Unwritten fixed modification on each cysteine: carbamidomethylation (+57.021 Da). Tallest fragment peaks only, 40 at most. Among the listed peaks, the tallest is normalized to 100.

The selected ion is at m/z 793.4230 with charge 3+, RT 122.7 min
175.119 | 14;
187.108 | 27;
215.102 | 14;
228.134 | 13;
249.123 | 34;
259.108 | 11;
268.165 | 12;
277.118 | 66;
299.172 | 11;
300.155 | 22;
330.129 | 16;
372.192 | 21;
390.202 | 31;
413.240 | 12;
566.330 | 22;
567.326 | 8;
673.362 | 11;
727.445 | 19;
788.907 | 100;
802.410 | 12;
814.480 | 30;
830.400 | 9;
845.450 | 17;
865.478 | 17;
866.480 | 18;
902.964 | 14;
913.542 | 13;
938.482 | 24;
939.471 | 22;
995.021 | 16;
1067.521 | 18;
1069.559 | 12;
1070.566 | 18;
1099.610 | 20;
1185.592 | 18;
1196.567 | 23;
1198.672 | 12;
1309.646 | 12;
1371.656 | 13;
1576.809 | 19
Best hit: EFILADIPGLIEGAHEGVGIGDR (prob. 0.90)
Calculated mass: 2377.2278 Da; Share of listed intensity explained: 48%; Bonds covered: 12 of 22; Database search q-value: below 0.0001; Stretches of unproven order: E1-F2, I7-L10, G13-A14, G17-D22
Explained peaks:
y1: 175.119
a2: 249.123
b2-H2O: 259.108
IPG internal: 268.165
b2: 277.118
LAD internal: 300.155
b3-H2O: 372.192
b3: 390.202
ILAD internal: 413.240
y7: 673.362
y8: 802.410
y17++: 845.450
y18++: 902.964
y19++: 938.482
y9: 939.471
y20++: 995.021
y11: 1067.521
y12: 1196.567
y13: 1309.646
Looks chimeric with: VQAPAVPSFANVVDAVSPAVVSVR [z=3] - b2 228.134, b3 299.172, b6 566.330, y7 727.445, y8 814.480, y9 913.542, y11 1099.610, y12 1198.672

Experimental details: The peptides result from digestion with trypsin. Spectra were recorded on Orbitrap Exploris 480 using HCD fragmentation.